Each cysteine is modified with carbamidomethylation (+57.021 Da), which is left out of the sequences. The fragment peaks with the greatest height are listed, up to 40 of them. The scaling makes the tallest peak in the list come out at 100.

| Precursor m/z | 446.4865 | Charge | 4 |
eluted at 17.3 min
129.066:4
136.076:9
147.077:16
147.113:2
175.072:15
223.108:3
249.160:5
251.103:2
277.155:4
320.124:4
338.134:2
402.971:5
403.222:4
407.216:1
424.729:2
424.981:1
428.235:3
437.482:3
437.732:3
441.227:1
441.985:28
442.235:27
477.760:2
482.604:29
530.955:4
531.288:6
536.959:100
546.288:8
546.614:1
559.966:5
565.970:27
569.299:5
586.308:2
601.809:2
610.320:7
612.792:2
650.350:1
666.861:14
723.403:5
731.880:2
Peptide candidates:
1. SSYLIQHQRIHTGDK | 99%
PTMs: none
Precursor mass error: -0.2 ppm
Share of listed intensity explained: 88%
Backbone bonds with an ion: 8 of 14
Measured neutral mass: 1781.917 Da
Assignments:
- 136.076: immonium Y
- 147.077: a2
- 147.113: y1
- 175.072: b2
- 223.108: internal-SY-CO
- 249.160: internal-YL-CO
- 251.103: internal-SY
- 277.155: internal-YL
- 320.124: b3-H2O
- 338.134: b3
- 402.971: y13++++
- 403.222: y13++++ M+1
- 407.216: y10+++
- 424.729: y14++++
- 424.981: y14++++ M+1
- 441.985: parent-H2O++++
- 442.235: parent-NH3++++
- 477.760: y8++
- 482.604: y12+++
- 536.959: y13+++
- 546.288: y9++
- 565.970: y14+++
- 601.809: y10-NH3++
- 610.320: y10++
- 666.861: y11++
- 723.403: y12++

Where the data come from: Experimental condition: run type: standard. Fragmented by HCD. The sample consists of synthetic peptides.